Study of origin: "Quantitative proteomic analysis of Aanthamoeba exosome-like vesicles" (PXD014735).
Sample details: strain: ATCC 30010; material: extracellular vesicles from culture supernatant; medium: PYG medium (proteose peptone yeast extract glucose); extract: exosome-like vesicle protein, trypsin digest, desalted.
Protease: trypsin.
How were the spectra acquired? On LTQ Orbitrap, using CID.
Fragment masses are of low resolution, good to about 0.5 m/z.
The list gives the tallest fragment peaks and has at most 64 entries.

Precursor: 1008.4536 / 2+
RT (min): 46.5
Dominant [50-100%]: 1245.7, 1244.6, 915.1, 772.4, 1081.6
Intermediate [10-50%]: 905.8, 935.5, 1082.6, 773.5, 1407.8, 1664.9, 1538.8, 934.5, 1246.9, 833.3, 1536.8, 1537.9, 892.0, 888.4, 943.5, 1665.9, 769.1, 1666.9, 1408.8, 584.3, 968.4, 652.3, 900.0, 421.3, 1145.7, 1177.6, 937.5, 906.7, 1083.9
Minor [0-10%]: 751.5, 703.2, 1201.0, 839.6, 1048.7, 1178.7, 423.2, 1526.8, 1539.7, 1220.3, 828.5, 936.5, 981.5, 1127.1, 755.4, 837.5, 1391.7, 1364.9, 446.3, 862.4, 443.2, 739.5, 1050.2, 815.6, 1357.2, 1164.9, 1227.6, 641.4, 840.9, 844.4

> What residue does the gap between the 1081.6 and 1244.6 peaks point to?
The match is tyrosine (Y): gap 163.0, residue mass 163.1.

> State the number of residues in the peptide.
It contains 17 residues.

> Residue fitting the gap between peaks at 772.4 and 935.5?
The two peaks differ by 163.1; this matches tyrosine (Y), residue mass 163.1.

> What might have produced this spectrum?
HISAQDSNDLYYEQYGL
How sure: 99%

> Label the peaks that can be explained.
772.4 (y6), 935.5 (y7), 1048.7 (y8), 1364.9 (y11), 652.3 (b6), 739.5 (b7), 1081.6 (b10), 1244.6 (b11), 1407.8 (b12), 1536.8 (b13), 769.1 (b13++), 1664.9 (b14), 755.4 (y6-NH3), 1227.6 (b11-NH3), 773.5 (y6 13C), 936.5 (y7 13C), 1082.6 (b10 13C), 1408.8 (b12 13C), 1537.9 (b13 13C), 1665.9 (b14 13C)

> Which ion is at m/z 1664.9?
That's b14 at m/z 1664.9, in other words the first 14 residues (HISAQDSNDLYYEQ), charge 1+.

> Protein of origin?
Proteasome subunit beta (ACA1_048200, L8GCZ8), residues 247 to 263.